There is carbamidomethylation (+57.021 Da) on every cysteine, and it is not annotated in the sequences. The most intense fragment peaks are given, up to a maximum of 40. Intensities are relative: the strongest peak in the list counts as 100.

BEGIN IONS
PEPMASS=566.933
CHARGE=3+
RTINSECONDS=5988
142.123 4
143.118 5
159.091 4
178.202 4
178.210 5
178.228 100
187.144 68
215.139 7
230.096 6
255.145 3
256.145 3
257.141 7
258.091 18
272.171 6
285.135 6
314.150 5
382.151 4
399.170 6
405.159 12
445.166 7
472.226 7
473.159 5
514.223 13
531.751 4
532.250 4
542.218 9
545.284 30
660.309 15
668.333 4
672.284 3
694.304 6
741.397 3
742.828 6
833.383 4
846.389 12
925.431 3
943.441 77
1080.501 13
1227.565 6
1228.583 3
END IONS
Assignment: TLPCFHPWDWSPR
Posterior probability: 99%
Modified residues: only the fixed ones
Theoretical neutral mass: 1697.7773 Da
Backbone bonds with an ion: 9 of 12
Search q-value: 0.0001
Observed mass: 1697.777 Da
Fragment ions: 943.44 [y7] | 187.14 [a2] | 545.28 [y4] | 258.09 [int(PC)] | 660.31 [y5] | 1080.50 [y8] | 846.39 [y6] | 405.16 [int(PCF)] | 542.22 [int(PCFH)] | 257.14 [int(FH-CO)] | 215.14 [b2] | 472.23 [b4] | 445.17 [int(CFH)] | 742.83 [y11^2] | 694.30 [y10^2] | 272.17 [y2] | 285.14 [int(FH)] | 230.10 [int(PC-CO)] | 1227.57 [y9] | 532.25 [y8-H2O^2 13C] | 159.09 [immonium W] | 531.75 [y8-H2O^2] | 255.15 [y2-NH3] | 925.43 [y7-H2O]

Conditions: Sample origin: Arabidopsis thaliana. Digest: trypsin. Method used for fragmentation: HCD.